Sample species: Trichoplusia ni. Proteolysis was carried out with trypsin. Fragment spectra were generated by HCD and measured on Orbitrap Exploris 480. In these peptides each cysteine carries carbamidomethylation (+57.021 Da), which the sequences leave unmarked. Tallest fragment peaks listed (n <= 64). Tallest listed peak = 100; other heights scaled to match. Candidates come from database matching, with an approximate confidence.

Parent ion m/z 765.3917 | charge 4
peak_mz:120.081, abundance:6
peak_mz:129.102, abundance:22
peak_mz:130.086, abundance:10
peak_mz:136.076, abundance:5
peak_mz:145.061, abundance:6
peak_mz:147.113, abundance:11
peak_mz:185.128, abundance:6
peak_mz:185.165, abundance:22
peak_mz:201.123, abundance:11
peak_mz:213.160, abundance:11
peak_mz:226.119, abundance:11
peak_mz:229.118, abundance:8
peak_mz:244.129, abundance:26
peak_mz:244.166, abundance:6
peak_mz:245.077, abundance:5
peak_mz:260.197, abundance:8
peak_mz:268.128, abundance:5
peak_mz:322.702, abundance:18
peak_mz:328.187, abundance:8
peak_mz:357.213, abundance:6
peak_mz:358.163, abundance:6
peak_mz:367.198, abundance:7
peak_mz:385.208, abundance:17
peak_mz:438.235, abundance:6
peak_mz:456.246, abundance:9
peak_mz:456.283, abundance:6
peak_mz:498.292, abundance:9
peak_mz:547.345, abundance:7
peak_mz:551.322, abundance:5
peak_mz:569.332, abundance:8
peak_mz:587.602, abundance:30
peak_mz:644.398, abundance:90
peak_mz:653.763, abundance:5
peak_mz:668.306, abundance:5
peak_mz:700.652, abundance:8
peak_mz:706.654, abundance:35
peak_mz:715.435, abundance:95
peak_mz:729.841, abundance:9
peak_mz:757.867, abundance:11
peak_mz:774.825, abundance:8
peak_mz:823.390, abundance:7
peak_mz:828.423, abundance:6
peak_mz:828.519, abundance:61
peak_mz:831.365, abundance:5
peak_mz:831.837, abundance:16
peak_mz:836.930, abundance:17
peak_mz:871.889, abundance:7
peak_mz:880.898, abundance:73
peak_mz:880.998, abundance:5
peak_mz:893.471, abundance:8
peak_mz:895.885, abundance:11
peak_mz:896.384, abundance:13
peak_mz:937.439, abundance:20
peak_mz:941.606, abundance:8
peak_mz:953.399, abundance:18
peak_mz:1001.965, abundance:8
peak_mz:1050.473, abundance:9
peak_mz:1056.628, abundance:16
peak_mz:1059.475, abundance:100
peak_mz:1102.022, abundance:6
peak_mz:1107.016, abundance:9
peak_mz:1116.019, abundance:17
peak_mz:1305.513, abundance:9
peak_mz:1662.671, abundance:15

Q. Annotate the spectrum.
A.
* 147.11 = y1 +K
* 260.20 = y2 +I
* 547.35 = y5 +STV
* 644.40 = y6 +P
* 322.70 = y6 2+
* 715.44 = y7 +A
* 828.52 = y8 +I
* 941.61 = y9 +L
* 1056.63 = y10 +D
* 213.16 = b2 +VI
* 328.19 = b3 +D
* 456.28 = b4 +K
* 757.87 = b14 2+
* 823.39 = b15 2+ +M
* 880.90 = b16 2+ +D
* 587.60 = b16 3+
* 937.44 = b17 2+ +L
* 1001.97 = b18 2+ +E
* 668.31 = b18 3+
* 1059.48 = b19 2+ +D
* 706.65 = b19 3+
* 1116.02 = b20 2+ +L
* 129.10 = y1-H2O
* 130.09 = y1-NH3
* 871.89 = b16-H2O 2+
* 1050.47 = b19-H2O 2+
* 1107.02 = b20-H2O 2+
* 185.17 = a2
* 185.13 = int IA
* 201.12 = int TV
* 229.12 = int ID
* 244.13 = int DK
* 245.08 = int ED
* 357.21 = int IDK
* 358.16 = int DLE
* 385.21 = int PSTV
* 438.24 = int DKPP
* 498.29 = int PSTVI

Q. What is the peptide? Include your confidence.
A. VIDKPPDHSTHTGEMDLEDLIAPSTVIK (0.99)

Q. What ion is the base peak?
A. The signal at m/z 1059.475 is annotated b19 2+: the first 19 residues (VIDKPPDHSTHTGEMDLED), charge 2+.

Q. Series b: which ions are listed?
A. b2, b3, b4, b14, b15, b16, b17, b18, b19 and b20.